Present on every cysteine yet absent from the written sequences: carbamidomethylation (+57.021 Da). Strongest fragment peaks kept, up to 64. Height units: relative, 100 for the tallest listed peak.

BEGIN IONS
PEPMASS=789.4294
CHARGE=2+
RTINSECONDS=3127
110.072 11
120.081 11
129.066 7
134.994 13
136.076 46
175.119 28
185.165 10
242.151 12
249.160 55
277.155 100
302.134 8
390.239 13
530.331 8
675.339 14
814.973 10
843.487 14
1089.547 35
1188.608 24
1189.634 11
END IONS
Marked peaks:
136.076  Y immonium
249.160  a2
277.155  b2
302.134  internal-VSD
390.239  b3
675.339  y6
1089.547  y10
1188.608  y11
Hits:
* LYLVSDVLYNSSAK(+6.02) [90%]
Mods: a heavy SILAC label on K14 | Molecular formula: C66[13C]6H114N16O23 | Precursor error: -0.1 ppm | Explained intensity: 69% | Backbone bonds with an ion: 4 of 13 | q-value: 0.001 | Source protein: U2 snRNP-associated SURP motif-containing protein (U2surp, Q6NV83) | Position in protein: 595-608 | Taxon: Mus musculus | Order not shown by the fragments: L1-Y2, S5-L8, Y9-K14

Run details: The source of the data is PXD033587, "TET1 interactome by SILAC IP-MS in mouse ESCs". The analysed material came from Mus musculus. Digestion: trypsin. MS/MS on LTQ Orbitrap Velos, fragmentation by HCD.